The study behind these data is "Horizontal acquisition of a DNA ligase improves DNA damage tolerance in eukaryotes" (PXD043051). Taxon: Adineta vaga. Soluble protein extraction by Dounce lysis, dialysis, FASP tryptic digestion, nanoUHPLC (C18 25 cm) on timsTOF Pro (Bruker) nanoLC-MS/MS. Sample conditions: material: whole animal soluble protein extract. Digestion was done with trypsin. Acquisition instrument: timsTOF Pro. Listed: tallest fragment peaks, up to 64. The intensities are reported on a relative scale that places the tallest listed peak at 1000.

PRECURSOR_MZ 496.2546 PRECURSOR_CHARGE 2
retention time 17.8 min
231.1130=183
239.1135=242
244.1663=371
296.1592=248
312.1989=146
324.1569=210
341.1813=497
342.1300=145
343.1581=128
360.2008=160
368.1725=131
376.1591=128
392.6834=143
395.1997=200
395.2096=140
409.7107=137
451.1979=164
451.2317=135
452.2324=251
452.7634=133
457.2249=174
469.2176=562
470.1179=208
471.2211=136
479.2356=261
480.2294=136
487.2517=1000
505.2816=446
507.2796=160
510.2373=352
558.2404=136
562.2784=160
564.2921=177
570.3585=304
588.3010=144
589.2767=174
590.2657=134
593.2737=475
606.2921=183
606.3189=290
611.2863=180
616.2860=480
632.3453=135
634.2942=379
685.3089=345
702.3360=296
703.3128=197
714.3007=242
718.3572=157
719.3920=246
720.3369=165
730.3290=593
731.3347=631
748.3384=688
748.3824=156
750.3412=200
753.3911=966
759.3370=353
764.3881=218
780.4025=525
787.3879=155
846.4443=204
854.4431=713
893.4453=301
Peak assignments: y_2+ (244.1663), y_4+ (505.2816), y_5+ (606.3189), y_6+ (753.3911), y_7+ (854.4431), b_2+ (239.1135), b_5+ (634.2942), b_6+ (748.3384), y_3-NH3+ (341.1813), b_3-H2O+ (368.1725), b_4-H2O+ (469.2176), b_5-H2O+ (616.2860), b_6-H2O+ (730.3290), parent-H2O++ (487.2517), FTFN internal (510.2373)
Peptide: HTFTFNPK
Assignment confidence: almost certain
Precursor mass error: +2.3 ppm
Matched intensity: 43%
Protein match: G-protein coupled receptors family 1 profile domain-containing protein (XAT740_LOCUS12859, A0A814GB74)
Stretches of unproven order: P7-K8